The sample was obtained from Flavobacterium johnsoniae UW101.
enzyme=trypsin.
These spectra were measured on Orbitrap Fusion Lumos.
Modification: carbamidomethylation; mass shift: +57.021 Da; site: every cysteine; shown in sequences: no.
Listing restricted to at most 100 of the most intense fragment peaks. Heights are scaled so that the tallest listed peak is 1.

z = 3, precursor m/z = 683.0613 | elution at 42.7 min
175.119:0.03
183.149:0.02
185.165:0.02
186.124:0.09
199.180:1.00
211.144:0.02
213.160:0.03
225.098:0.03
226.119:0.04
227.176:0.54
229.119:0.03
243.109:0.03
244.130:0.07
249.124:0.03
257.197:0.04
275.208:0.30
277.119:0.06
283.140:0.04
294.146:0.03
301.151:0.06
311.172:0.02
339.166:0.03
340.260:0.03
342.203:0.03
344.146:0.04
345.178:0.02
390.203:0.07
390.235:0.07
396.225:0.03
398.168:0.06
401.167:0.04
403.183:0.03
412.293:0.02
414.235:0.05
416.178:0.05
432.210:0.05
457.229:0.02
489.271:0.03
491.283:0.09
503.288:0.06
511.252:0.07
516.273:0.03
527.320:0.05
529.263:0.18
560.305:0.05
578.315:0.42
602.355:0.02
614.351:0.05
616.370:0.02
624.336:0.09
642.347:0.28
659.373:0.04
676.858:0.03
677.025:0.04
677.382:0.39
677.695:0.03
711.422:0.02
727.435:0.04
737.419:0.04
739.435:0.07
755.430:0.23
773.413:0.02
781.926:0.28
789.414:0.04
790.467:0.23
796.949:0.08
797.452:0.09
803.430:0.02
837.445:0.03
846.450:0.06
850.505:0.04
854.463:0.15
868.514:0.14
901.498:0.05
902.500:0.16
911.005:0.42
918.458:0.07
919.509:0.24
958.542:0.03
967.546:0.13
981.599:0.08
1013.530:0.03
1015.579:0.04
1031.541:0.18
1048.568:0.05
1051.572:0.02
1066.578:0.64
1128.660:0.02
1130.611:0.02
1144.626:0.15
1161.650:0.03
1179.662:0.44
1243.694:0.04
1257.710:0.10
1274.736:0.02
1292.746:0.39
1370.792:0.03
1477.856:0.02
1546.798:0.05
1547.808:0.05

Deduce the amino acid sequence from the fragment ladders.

The 3+ precursor ion, m/z 683.0613, has neutral mass 2046.162 Da.

y-ion ladder, read starting at the C-terminus, from H2O plus a proton (19.018):
y2 275.208: +256.190 = a gap consistent with K + K
y3 390.235: +115.027 = D
y4 491.283: +101.048 = T
y5 578.315: +87.032 = S
y6 677.382: +99.067 = V
y7 790.467: +113.085 = L/I
y8 919.509: +129.042 = E
y9 1066.578: +147.069 = F
y10 1179.662: +113.084 = L/I
y11 1292.746: +113.084 = L/I
y13 1477.856: +185.110 = possibly G + K (order not shown)
Last y ion to MH+: 569.31 = a gap of unknown composition

b ladder, starting at 1.007 for a proton, read from the N-terminus:
b2 227.176: +226.169 = a gap consistent with L/I + L/I
b3 340.260: +113.084 = L/I
b 755.430: +415.170 = a gap of unknown composition
b 868.514: +113.084 = L/I
b 981.599: +113.085 = L/I
b 1128.660: +147.061 = F
b 1257.710: +129.050 = E
b 1370.792: +113.082 = L/I

Across the two ladders, b 340.260 to the complement of y 1477.856: 230.06 = a gap consistent with D + D

That gives [226.169 Da]L[230.06 Da][185.110 Da]LLFELVSTD[256.190 Da]; these steps do not settle the rest. L stands for leucine or isoleucine, which have the same mass.

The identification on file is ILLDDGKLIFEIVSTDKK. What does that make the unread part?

IL weighs 226.168, for the gap of 226.169.
DD weighs 230.054, for the gap of 230.06.
GK weighs 185.116, for the gap of 185.110.
KK weighs 256.190, for the gap of 256.190.
Calculated mass 2046.161 Da; observed 2046.162 Da.

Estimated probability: 99%
Peaks accounted for: {"275.208": "y2", "390.235": "y3", "491.283": "y4", "578.315": "y5", "677.382": "y6", "790.467": "y7", "919.509": "y8", "1066.578": "y9", "1179.662": "y10", "1292.746": "y11", "1477.856": "y13", "739.435": "y13^2+", "796.949": "y14^2+", "854.463": "y15^2+", "911.005": "y16^2+", "967.546": "y17^2+", "227.176": "b2", "340.260": "b3", "755.430": "b7", "868.514": "b8", "981.599": "b9", "1128.660": "b10", "1257.710": "b11", "1370.792": "b12", "257.197": "y2-H2O", "560.305": "y5-H2O", "659.373": "y6-H2O", "901.498": "y8-H2O", "1048.568": "y9-H2O", "1161.650": "y10-H2O", "1274.736": "y11-H2O", "958.542": "y17-H2O^2+", "737.419": "b7-H2O", "850.505": "b8-H2O", "199.180": "a2", "727.435": "a7", "185.165": "int(IV-CO)", "186.124": "int(GK)", "213.160": "int(IV)", "229.119": "int(LD)", "244.130": "int(DK)", "249.124": "int(FE-CO)", "277.119": "int(FE)", "301.151": "int(DGK)", "342.203": "int(LLD)", "344.146": "int(LDD)", "345.178": "int(TDK)", "390.203": "int(IFE)", "401.167": "int(LDDG)", "403.183": "int(VSTD)", "412.293": "int(GKLI)", "414.235": "int(DGKL)", "416.178": "int(DDGK)", "432.210": "int(STDK)", "457.229": "int(LLDD)", "489.271": "int(FEIV)", "503.288": "int(LIFE)", "797.452": "y14^2+ M+1"}